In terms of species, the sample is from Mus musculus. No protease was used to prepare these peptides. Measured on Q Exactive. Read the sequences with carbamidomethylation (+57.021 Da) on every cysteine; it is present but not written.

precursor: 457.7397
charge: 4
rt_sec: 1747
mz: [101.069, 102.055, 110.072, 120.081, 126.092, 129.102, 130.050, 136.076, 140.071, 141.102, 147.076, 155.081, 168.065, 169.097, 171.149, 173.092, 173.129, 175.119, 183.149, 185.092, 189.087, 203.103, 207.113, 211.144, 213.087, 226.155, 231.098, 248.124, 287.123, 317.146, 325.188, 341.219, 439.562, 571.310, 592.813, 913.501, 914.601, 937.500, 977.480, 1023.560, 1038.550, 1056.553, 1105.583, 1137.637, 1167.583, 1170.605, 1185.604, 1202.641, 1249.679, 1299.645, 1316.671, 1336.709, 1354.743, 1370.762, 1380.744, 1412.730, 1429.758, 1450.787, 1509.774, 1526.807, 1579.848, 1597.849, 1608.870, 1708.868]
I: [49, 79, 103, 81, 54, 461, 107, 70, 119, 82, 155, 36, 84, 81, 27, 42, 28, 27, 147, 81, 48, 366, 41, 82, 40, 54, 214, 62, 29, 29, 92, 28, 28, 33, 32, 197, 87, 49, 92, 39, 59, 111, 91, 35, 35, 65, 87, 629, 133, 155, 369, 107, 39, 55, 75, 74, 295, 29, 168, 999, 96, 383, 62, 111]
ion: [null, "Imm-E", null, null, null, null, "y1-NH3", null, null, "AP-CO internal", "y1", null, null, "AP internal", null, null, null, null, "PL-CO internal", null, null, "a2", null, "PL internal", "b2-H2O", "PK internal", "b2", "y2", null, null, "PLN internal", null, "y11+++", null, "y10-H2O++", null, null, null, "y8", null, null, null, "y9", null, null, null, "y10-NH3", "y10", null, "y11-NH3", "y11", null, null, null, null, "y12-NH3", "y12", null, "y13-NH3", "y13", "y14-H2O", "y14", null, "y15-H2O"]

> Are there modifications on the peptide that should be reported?
None to report.

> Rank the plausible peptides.
TEAPLNPKANREKMTQ (near certain, 99%)

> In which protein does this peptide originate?
Actin, cytoplasmic 2 (Actg1, P63260), residues 106 to 121; it is shared, with other genes numbering 6.

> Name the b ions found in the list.
b2.

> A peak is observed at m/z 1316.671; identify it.
The ion at m/z 1316.671 is y11, corresponding to the last 11 residues (NPKANREKMTQ), charge 1+.

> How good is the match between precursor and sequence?
The computed m/z is 457.7400; the error is therefore -0.6 ppm.